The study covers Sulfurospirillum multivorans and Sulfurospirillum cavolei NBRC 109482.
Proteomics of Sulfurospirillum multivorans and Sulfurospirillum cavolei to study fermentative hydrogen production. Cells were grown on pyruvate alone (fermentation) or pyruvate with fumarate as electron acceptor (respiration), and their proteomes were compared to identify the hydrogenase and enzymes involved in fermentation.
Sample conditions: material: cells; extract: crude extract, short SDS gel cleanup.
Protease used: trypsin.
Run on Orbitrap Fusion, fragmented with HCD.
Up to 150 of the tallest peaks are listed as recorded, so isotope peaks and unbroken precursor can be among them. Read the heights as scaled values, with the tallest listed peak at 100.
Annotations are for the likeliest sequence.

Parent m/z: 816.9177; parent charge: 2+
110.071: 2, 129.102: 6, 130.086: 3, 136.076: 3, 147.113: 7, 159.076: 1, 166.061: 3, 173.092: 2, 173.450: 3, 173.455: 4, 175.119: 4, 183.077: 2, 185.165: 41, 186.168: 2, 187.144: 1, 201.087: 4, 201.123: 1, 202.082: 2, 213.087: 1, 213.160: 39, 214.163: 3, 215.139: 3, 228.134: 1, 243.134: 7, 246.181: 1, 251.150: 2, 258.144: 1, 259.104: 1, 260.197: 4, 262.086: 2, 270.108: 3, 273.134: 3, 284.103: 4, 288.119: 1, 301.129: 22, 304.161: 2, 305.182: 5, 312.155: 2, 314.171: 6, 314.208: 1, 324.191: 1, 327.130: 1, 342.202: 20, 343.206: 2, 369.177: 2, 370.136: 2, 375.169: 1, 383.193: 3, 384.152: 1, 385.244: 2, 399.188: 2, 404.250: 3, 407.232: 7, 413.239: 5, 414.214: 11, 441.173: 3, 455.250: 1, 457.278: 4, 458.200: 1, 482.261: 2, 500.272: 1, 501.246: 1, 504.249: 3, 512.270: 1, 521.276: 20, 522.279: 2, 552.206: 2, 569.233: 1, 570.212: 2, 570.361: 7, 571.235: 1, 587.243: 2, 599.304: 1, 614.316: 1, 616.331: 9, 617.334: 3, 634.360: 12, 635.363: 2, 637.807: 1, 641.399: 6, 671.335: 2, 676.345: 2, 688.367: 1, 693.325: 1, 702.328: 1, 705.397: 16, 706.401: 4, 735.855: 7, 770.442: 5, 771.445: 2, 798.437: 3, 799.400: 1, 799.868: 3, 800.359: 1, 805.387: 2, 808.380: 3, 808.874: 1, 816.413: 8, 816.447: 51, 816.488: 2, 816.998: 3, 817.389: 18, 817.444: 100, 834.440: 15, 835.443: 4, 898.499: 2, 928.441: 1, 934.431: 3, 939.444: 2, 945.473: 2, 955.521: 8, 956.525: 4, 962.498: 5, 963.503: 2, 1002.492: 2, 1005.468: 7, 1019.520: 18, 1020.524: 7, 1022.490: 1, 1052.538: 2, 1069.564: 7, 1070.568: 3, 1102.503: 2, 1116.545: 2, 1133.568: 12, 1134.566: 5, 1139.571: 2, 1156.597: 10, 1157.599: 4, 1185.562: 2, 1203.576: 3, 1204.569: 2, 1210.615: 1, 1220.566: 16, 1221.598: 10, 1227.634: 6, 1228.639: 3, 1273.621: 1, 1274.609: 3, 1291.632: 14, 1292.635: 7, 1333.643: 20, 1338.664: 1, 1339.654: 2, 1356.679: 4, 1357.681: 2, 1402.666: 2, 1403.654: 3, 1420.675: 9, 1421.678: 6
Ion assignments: 147.113 -> y1 | 260.197 -> y2 | 407.232 -> y3 | 521.276 -> y4 | 634.360 -> y5 | 705.397 -> y6 | 834.440 -> y7 | 962.498 -> y8 | 1019.520 -> y9 | 1133.568 -> y10 | 1291.632 -> y12 | 1420.675 -> y13 | 213.160 -> b2 | 342.202 -> b3 | 413.239 -> b4 | 500.272 -> b5 | 614.316 -> b6 | 671.335 -> b7 | 799.400 -> b8 | 928.441 -> b9 | 129.102 -> y1-H2O | 130.086 -> y1-NH3 | 457.278 -> y4-CH4SO | 504.249 -> y4-NH3 | 570.361 -> y5-CH4SO | 641.399 -> y6-CH4SO | 688.367 -> y6-NH3 | 770.442 -> y7-CH4SO | 898.499 -> y8-CH4SO | 945.473 -> y8-NH3 | 955.521 -> y9-CH4SO | 1002.492 -> y9-NH3 | 1069.564 -> y10-CH4SO | 1116.545 -> y10-NH3 | 1156.597 -> y11-CH4SO | 1203.576 -> y11-NH3 | 1227.634 -> y12-CH4SO | 1273.621 -> y12-H2O | 1274.609 -> y12-NH3 | 637.807 -> y12-NH3^2+ | 1356.679 -> y13-CH4SO | 1402.666 -> y13-H2O | 1403.654 -> y13-NH3 | 702.328 -> y13-NH3^2+ | 324.191 -> b3-H2O | 482.261 -> b5-H2O | 185.165 -> a2 | 314.208 -> a3 | 385.244 -> a4 | 159.076 -> AS internal | 173.092 -> EA-CO internal | 183.077 -> EA-H2O internal | 201.087 -> EA internal | 202.082 -> SN internal | 215.139 -> LE-CO internal | 228.134 -> LN internal | 243.134 -> LE internal | 259.104 -> SNG internal | 262.086 -> NM[Oxidation] internal | 270.108 -> EAS-H2O internal | 288.119 -> EAS internal | 314.171 -> LEA internal | 375.169 -> LNM[Oxidation] internal | 186.168 -> a2 isotope | 214.163 -> b2 isotope | 343.206 -> b3 isotope | 522.279 -> y4 isotope | 635.363 -> y5 isotope | 706.401 -> y6 isotope | 771.445 -> y7-CH4SO isotope | 835.443 -> y7 isotope | 956.525 -> y9-CH4SO isotope | 963.503 -> y8 isotope | 1020.524 -> y9 isotope | 1070.568 -> y10-CH4SO isotope | 1134.566 -> y10 isotope | 1157.599 -> y11-CH4SO isotope | 1204.569 -> y11-NH3 isotope | 1228.639 -> y12-CH4SO isotope | 1292.635 -> y12 isotope | 1357.681 -> y13-CH4SO isotope | 1421.678 -> y13 isotope
Call: VLEASNGQEALNM[Oxidation]LK
Estimated probability: 0.50
Other contenders: VIEASNGQEALNM[Oxidation]LK 0.50
Observed mass: 1631.821 Da